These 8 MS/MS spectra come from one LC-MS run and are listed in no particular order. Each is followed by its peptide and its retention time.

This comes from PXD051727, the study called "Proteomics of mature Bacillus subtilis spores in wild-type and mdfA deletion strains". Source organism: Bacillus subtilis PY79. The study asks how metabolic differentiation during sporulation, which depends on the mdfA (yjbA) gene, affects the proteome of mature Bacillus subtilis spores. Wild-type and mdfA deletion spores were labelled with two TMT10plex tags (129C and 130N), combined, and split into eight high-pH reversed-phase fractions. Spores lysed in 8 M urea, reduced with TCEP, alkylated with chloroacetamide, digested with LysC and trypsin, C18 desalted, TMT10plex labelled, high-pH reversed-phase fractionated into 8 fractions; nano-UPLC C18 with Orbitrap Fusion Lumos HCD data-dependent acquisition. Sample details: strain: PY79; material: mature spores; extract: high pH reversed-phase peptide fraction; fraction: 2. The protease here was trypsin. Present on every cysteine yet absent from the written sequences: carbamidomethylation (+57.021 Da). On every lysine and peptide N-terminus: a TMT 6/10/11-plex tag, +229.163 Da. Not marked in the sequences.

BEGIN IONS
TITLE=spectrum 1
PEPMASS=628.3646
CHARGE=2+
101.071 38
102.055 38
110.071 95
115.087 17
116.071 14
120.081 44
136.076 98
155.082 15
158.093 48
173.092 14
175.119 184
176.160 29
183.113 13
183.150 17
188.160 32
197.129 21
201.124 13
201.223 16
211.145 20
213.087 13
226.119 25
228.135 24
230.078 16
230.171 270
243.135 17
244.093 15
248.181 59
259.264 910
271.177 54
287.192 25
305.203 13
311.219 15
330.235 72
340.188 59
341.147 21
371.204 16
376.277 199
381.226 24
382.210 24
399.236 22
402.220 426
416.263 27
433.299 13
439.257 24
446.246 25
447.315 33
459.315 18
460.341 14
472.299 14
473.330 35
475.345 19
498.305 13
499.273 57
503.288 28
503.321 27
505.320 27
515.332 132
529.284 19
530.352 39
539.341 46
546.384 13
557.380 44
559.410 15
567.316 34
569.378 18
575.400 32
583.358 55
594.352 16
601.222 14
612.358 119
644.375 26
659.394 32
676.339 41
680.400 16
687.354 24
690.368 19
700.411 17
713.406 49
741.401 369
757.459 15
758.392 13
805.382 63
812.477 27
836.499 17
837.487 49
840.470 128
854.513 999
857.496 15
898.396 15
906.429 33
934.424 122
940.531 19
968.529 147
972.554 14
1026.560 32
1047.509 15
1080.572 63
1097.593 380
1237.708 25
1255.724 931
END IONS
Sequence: GDPLEVQIR, probability 99%
Peak assignments: y7 854.513, precursor 1255.724, b2 402.220, b5 741.401, cleaved tag 230.171, y1 175.119, b7 968.529, y4 515.332, b6 840.470, b4 612.358, int PLE 340.188, b3 499.273, y2-NH3 271.177, a5 713.406, y7-NH3 837.487, y1-NH3 158.093, Q immonium 101.071, E immonium 102.055, int PLEVQ 567.316, y3 416.263, a6 812.477, y5 644.375, b1 287.192, int PLEV 439.257, y3-NH3 399.236, a7 940.531, y7-H2O 836.499, int PLEVQI 680.400, b4-H2O 594.352, y6 757.459, y4-NH3 498.305
Elution time: 52.4 minutes

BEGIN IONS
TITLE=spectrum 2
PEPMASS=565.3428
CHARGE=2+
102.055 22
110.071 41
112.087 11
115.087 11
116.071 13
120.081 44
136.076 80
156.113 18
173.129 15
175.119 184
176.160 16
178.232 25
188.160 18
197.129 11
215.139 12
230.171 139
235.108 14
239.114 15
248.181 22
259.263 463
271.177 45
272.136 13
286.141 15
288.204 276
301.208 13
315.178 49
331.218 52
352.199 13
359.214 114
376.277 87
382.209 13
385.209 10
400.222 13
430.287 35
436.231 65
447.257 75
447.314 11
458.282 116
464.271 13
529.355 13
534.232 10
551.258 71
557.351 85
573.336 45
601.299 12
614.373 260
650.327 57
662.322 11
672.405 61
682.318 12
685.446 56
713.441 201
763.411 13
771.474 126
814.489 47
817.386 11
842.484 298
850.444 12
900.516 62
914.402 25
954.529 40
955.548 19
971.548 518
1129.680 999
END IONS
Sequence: EVVGVEIR, probability 99%
Peak assignments: precursor 1129.680, b6 842.484, y2 288.204, b4 614.373, b5 713.441, y1 175.119, cleaved tag 230.171, y7 771.474, b2 458.282, b1 359.214, b3 557.351, y6 672.405, a5 685.446, a1 331.218, a6 814.489, y5 573.336, y2-NH3 271.177, a2 430.287, E immonium 102.055, int GVE 286.141, a3 529.355, y3-NH3 400.222, R-NH3 immonium 112.087, int VGVE 385.209
Elution time: 47.5 minutes

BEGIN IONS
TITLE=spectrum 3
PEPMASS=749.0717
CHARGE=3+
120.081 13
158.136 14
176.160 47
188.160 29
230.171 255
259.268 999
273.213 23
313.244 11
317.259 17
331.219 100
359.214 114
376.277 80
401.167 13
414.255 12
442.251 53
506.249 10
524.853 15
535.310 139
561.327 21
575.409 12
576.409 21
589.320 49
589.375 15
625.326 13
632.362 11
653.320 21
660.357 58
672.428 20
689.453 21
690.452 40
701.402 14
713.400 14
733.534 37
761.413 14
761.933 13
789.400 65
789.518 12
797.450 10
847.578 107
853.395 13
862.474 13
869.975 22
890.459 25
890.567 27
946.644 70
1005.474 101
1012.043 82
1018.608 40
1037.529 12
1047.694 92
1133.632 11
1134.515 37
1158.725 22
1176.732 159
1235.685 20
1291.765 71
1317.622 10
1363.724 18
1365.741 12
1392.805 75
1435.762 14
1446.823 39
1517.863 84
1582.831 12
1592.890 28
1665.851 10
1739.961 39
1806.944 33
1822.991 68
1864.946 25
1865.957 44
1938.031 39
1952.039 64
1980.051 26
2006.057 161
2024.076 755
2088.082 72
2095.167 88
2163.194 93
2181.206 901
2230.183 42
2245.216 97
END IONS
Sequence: EM(+15.99)FAETDETVNKK, probability 99%
Peak assignments: cleaved tag 230.171, y6 1176.732, b1 359.214, y3 847.578, b7-CH4SO 1005.474, a1 331.219, precursor 2245.216, y5 1047.694, y1 376.277, y8 1392.805, y7 1291.765, y4 946.644, y12-CH4SO 1822.991, b5-CH4SO 789.400, b4-CH4SO 660.357, b2-CH4SO 442.251, b3-CH4SO 589.320, y11 1739.961, b8-CH4SO 1134.515, y2 733.534, y10 1592.890, y6-H2O 1158.725, b3 653.320, F immonium 120.081, b5 853.395, a3 625.326, b2 506.249
Elution time: 41.8 minutes

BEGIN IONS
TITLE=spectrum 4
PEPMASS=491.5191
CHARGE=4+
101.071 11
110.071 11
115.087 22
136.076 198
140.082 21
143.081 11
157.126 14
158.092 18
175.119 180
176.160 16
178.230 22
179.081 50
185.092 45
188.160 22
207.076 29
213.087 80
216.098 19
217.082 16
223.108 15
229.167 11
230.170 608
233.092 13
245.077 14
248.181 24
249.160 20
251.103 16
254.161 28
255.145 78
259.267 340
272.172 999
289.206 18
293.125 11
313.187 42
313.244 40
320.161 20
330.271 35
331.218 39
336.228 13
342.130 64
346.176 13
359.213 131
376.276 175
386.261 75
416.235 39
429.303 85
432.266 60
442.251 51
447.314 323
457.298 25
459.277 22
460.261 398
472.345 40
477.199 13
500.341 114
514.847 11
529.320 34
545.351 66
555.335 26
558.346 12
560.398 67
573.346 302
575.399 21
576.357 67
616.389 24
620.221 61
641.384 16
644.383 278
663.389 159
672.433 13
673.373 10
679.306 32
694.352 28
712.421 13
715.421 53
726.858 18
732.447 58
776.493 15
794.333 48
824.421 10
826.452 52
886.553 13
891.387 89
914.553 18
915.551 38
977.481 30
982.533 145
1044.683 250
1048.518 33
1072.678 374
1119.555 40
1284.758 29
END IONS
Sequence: ETLAAKPDEYDPR, probability 99%
Peak assignments: y2 272.172, cleaved tag 230.170, b2 460.261, b6 1072.678, b3 573.346, b4 644.383, a6 1044.683, Y immonium 136.076, y1 175.119, b1 359.213, int AAK 500.341, y7 891.387, int AK 429.303, int PD 213.087, y2-NH3 255.145, a3 545.351, int PDE 342.130, int PDEYD 620.221, a2 432.266, b5 715.421, b2-H2O 442.251, y6 794.333, int PD-CO 185.092, a1 331.218, y5 679.306, b8 1284.758, y2-H2O 254.161, b3-H2O 555.335, a4 616.389, int AA-CO 115.087, y1-NH3 158.092, int DE-CO 217.082, int AKPD 641.384, int DE 245.077, int AA 143.081
Elution time: 42.2 minutes

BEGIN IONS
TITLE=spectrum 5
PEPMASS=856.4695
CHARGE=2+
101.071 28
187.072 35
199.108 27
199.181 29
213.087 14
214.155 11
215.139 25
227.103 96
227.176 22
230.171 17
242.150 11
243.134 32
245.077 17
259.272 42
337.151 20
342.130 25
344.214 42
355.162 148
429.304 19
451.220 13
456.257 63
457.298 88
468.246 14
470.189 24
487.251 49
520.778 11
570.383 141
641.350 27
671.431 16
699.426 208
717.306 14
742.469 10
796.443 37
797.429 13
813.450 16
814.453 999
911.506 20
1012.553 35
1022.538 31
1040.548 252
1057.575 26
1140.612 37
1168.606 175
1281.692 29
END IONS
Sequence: NLLEDPEQLLLEG, probability 99%
Peak assignments: b5 814.453, b7 1040.548, b4 699.426, b8 1168.606, int PEQ 355.162, b3 570.383, int PE 227.103, b2 457.298, b1 344.214, a8 1140.612, b5-H2O 796.443, a7 1012.553, y2-H2O 187.072, int LE 243.134, b7-H2O 1022.538, int LL-CO 199.181, b9 1281.692, Q immonium 101.071, int PE-CO 199.108, int LE-CO 215.139, int EDP 342.130, int DPEQ 470.189, int LL 227.176, b6 911.506, int PEQ-H2O 337.151, a2 429.304, cleaved tag 230.171, int ED 245.077, a4 671.431, int PEQL 468.246, int DP 213.087, b5-NH3 797.429, int QL 242.150, int QL-CO 214.155
Elution time: 106.7 minutes

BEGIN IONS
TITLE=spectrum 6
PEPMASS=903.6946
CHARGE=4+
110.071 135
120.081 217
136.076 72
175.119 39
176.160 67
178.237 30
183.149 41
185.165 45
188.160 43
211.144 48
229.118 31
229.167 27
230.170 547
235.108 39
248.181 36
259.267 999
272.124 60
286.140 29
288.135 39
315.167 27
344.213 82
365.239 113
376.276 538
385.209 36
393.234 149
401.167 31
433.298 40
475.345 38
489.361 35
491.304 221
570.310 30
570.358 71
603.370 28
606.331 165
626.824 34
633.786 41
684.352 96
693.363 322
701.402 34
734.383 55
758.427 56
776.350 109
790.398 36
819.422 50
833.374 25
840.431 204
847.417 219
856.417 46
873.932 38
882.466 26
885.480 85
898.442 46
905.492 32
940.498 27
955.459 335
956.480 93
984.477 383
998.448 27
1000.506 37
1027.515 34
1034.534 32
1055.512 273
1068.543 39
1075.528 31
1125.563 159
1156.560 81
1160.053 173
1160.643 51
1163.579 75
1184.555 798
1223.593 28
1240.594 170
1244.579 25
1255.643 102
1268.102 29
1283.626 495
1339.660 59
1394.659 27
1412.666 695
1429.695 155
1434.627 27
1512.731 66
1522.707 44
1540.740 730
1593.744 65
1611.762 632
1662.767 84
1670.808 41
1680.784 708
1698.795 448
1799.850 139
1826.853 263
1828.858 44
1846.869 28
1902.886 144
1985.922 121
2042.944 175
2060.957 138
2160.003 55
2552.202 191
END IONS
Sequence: NPENYHAEVEQASFGTGVLVDGLDFSDDK, probability 99%
Peak assignments: b8 1184.555, b13-H2O 1680.784, b10 1412.666, b12 1611.762, cleaved tag 230.170, y1 376.276, b9 1283.626, b13 1698.795, b6 984.477, y6 955.459, y4 693.363, b7 1055.512, y2 491.304, b5 847.417, F immonium 120.081, y5 840.431, b17-H2O 2042.944, y9 1240.594, y3 606.331, y8 1125.563, b15 1902.886, b17 2060.957, H immonium 110.071, b16-H2O 1985.922, b4 684.352, a6 956.480, b1 344.213, y20-NH3++ 1156.560, Y immonium 136.076, y26-H2O++ 1512.731, b12-H2O 1593.744, int VDG 272.124, y10 1339.660, a5 819.422, b11-H2O 1522.707, a13 1670.808, int SF 235.108, y7 1068.543, int LVDG 385.209, y18-H2O++ 1027.515, int EV 229.118, int DGLD 401.167, b3 570.310, int DGL 286.140, int GTGV 315.167, b10-H2O 1394.659
Elution time: 91.1 minutes

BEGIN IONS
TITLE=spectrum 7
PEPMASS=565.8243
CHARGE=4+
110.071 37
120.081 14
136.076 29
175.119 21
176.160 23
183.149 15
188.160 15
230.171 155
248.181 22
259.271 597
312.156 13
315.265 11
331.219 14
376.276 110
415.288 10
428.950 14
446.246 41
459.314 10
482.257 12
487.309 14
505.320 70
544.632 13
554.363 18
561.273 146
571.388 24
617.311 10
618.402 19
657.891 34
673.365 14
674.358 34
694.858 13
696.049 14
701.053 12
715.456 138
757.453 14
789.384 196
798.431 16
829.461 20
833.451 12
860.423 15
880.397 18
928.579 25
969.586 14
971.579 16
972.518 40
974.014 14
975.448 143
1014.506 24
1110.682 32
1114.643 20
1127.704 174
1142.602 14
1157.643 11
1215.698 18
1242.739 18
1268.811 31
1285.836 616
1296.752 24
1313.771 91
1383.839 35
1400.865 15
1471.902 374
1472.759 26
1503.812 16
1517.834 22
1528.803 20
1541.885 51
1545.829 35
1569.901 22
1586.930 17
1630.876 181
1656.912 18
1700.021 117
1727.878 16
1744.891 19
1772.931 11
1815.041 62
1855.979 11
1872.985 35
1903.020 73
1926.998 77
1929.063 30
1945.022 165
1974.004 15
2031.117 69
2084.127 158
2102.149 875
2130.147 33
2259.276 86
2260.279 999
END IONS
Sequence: TDDLDADGKRPIEK, probability 99%
Peak assignments: precursor 2260.279, y7 1285.836, y9 1471.902, b5 789.384, cleaved tag 230.171, b3 561.273, b7 975.448, y4 715.456, y11 1700.021, y1 376.276, y2 505.320, y12 1815.041, b2 446.246, y8-NH3 1383.839, b10 1545.829, b4 674.358, y7-NH3 1268.811, int GKR 571.388, y10-NH3 1569.901, a10 1517.834, b10-NH3 1528.803, y3 618.402, y10 1586.930, y8 1400.865, b6 860.423, b1 331.219, y2-H2O 487.309
Elution time: 41.0 minutes

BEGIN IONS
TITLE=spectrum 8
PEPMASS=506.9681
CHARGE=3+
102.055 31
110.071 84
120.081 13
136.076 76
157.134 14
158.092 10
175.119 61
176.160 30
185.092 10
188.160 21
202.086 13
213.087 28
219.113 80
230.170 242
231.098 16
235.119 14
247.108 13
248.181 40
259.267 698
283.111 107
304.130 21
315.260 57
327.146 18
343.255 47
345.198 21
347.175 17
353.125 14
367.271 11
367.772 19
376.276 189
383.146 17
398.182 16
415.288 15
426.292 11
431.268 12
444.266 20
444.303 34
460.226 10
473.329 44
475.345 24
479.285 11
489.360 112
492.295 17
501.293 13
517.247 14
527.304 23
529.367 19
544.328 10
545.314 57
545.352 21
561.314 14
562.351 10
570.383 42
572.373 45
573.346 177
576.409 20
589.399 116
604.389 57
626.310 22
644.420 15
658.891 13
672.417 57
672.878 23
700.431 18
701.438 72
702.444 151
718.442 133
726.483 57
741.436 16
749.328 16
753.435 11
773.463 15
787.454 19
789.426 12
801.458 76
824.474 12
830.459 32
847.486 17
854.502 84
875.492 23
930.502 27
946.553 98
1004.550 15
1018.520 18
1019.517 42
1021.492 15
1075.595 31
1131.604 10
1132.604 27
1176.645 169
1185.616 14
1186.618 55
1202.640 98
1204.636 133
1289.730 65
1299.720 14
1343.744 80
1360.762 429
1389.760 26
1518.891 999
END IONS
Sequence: ITEVEEGKR, probability 99%
Peak assignments: precursor 1518.891, cleaved tag 230.170, b3 573.346, y8 1176.645, y4 718.442, y3 589.399, y6 946.553, b5 801.458, y1 175.119, a1 315.260, b4 672.417, b1 343.255, y3-NH3 572.373, b2 444.303, y5-NH3 830.459, y7 1075.595, E immonium 102.055, b6 930.502, a3 545.352, y4-H2O 700.431, y5 847.486, a4 644.420, a5 773.463, precursor-NH3+++ 501.293, b2-H2O 426.292, y1-NH3 158.092
Elution time: 35.0 minutes